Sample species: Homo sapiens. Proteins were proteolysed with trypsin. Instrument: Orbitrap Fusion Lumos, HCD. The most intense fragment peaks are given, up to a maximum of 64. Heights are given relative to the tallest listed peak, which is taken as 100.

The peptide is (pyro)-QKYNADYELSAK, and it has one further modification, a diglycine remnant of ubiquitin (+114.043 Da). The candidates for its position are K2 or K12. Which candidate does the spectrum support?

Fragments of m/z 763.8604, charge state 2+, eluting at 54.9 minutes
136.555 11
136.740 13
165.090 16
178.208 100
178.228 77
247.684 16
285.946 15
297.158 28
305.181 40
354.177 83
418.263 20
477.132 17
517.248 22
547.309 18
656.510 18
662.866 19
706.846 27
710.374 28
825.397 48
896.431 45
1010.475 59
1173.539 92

site: K2 | peptide: (pyro)-QK(gg)YNADYELSAK. For b2 at 354.177, y7 at 825.397 and y10 at 1173.539, K2 gives a match and placement on K12 gives none.

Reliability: 0.99
Fragment annotation:
1173.539,y10
354.177,b2
1010.475,y9
825.397,y7
896.431,y8
305.181,y3
710.374,y6
517.248,b3
418.263,y4
547.309,y5